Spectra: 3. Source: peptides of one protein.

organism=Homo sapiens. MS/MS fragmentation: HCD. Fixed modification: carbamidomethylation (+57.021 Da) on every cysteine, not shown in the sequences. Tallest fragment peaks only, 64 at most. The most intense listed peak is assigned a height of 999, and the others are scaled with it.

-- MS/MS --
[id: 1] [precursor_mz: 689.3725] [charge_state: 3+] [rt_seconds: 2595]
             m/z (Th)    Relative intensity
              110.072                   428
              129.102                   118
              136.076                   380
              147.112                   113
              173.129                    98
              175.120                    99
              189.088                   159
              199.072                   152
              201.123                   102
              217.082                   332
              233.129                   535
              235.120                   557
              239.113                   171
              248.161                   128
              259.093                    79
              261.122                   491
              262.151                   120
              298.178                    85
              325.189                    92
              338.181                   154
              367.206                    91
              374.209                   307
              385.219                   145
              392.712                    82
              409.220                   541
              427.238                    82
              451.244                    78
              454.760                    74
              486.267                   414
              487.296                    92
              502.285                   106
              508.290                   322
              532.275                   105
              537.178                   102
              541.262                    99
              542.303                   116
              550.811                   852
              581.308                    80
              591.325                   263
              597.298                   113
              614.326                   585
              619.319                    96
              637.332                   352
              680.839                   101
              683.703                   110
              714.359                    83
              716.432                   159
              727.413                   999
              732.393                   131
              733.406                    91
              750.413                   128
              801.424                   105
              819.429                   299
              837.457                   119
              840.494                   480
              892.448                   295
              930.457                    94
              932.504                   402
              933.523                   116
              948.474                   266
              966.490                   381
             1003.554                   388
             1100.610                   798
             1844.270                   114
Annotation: 110.072 (H immonium), 129.102 (y1-H2O+), 136.076 (Y immonium), 147.112 (y1+), 173.129 (internal-TV-CO), 189.088 (internal-SE-CO), 199.072 (internal-SE-H2O), 201.123 (internal-TV), 217.082 (internal-SE), 233.129 (internal-PY-CO), 235.120 (b2+), 239.113 (internal-TH), 248.161 (y2+), 261.122 (internal-PY), 298.178 (internal-PTV), 367.206 (y3-H2O+), 374.209 (internal-PYI), 385.219 (y3+), 486.267 (y4+), 487.296 (internal-PYII), 502.285 (y8++), 532.275 (b10++), 550.811 (y9++), 597.298 (y5-NH3+), 614.326 (y5+), 619.319 (b6-H2O+), 637.332 (b6+), 727.413 (y6+), 750.413 (b7+), 819.429 (b8-H2O+), 840.494 (y7+), 948.474 (b9-H2O+), 966.490 (b9+), 1003.554 (y8+), 1100.610 (y9+)
Peptide matches:
1. HPTVTTISEPYIIQTHTK: firm

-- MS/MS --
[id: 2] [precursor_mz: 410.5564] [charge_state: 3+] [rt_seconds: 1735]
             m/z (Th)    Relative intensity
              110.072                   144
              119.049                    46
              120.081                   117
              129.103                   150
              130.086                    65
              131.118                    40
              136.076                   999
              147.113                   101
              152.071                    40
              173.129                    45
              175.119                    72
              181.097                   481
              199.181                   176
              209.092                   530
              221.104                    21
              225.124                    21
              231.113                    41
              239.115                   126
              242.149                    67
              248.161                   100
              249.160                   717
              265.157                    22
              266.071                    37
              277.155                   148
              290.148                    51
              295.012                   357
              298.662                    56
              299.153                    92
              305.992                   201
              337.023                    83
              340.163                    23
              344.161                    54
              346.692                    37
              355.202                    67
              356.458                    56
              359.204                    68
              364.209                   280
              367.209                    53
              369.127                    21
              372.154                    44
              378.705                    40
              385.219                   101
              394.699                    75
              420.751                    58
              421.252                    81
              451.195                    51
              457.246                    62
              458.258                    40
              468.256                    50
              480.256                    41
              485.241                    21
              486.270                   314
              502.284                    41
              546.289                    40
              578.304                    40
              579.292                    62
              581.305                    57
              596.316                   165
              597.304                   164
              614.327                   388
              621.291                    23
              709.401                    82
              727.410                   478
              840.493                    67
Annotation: 110.072 (H immonium), 129.103 (y1-H2O+), 130.086 (y1-NH3+), 136.076 (Y immonium), 147.113 (y1+), 209.092 (b2-H2O+), 221.104 (internal-TH-H2O), 239.115 (internal-TH), 242.149 (internal-IQ), 248.161 (y2+), 249.160 (internal-YI-CO), 277.155 (internal-YI), 298.662 (y5-H2O++), 299.153 (y5-NH3++), 340.163 (internal-THT), 355.202 (y6-H2O++), 364.209 (y6++), 367.209 (y3-H2O+), 372.154 (b3-H2O+), 385.219 (y3+), 420.751 (y7++), 468.256 (y4-H2O+), 480.256 (internal-IQTH), 485.241 (b4-H2O+), 486.270 (y4+), 502.284 (y8++), 596.316 (y5-H2O+), 597.304 (y5-NH3+), 614.327 (y5+), 709.401 (y6-H2O+), 727.410 (y6+), 840.493 (y7+)
Peptide matches:
1. EPYIIQTHTK: firm

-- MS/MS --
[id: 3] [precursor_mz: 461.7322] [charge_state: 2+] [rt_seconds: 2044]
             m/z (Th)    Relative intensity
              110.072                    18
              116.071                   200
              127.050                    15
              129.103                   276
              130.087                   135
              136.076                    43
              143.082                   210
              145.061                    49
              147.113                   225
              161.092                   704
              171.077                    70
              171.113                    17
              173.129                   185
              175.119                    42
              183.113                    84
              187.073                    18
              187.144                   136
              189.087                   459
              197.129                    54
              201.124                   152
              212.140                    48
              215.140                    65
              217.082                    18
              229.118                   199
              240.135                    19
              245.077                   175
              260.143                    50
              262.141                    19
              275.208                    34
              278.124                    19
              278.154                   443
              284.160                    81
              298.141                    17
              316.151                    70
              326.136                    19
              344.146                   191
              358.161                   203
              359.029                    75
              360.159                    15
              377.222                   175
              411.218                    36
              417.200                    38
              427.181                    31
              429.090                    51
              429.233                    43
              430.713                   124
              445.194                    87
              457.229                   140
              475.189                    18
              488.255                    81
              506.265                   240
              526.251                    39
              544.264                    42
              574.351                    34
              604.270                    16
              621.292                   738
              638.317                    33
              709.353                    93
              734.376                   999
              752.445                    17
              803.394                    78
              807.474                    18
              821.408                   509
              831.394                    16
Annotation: 129.103 (y1-H2O+), 130.087 (y1-NH3+), 147.113 (y1+), 161.092 (a2+), 171.077 (b2-H2O+), 173.129 (internal-SL-CO), 183.113 (internal-SL-H2O), 189.087 (b2+), 201.124 (internal-SL), 217.082 (internal-DE-CO), 229.118 (internal-LD), 245.077 (internal-DE), 260.143 (y2-H2O+), 278.154 (y2+), 284.160 (b3-H2O+), 298.141 (internal-SLD-H2O), 316.151 (internal-SLD), 326.136 (internal-DEV-H2O), 344.146 (internal-DEV), 358.161 (internal-LDE), 360.159 (internal-EVM), 377.222 (y3+), 417.200 (b4+), 445.194 (internal-SLDE), 457.229 (internal-LDEV), 475.189 (internal-DEVM), 488.255 (y4-H2O+), 506.265 (y4+), 604.270 (y5-NH3+), 621.292 (y5+), 734.376 (y6+), 803.394 (y7-H2O+), 821.408 (y7+)
Peptide matches:
1. TSLDEVMK: firm

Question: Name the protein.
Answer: Leucine-rich repeat-containing protein 4 (LRRC4, Q9HBW1).

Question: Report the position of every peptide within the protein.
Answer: TSLDEVMK (517-524), HPTVTTISEPYIIQTHTK (628-645), EPYIIQTHTK (636-645).

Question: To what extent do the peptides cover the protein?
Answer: Together they cover 26 out of 653 residues (4%).